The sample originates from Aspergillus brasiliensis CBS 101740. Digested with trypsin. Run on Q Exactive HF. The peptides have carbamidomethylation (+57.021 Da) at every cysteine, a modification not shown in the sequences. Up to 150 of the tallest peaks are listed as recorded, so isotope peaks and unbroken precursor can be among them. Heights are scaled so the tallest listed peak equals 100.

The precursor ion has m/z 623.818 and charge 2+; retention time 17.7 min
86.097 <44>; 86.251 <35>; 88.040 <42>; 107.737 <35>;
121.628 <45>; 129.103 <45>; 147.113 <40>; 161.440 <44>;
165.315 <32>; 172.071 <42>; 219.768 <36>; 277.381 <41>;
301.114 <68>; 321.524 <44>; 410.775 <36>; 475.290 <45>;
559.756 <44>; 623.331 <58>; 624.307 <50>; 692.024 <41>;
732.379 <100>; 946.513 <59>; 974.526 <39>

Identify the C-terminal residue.
Lysine, written K.

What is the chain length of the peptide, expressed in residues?
Peptide length = 11 residues.

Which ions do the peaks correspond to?
147.11 (y1) | 475.29 (y4) | 732.38 (y6) | 946.51 (y8) | 172.07 (b2) | 301.11 (b3) | 129.10 (y1-H2O) | 86.10 (imm L/I)

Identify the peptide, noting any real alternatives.
1. NGETIEQSQIK | almost certain

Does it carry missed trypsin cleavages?
Missed cleavages: none.

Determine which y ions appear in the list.
y1, y4, y6 and y8.

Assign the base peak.
Peak at m/z 732.379, assigned y6: the last 6 residues (EQSQIK), charge 1+.

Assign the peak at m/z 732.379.
m/z 732.379 is due to y6, that is, the last 6 residues (EQSQIK), charge 1+.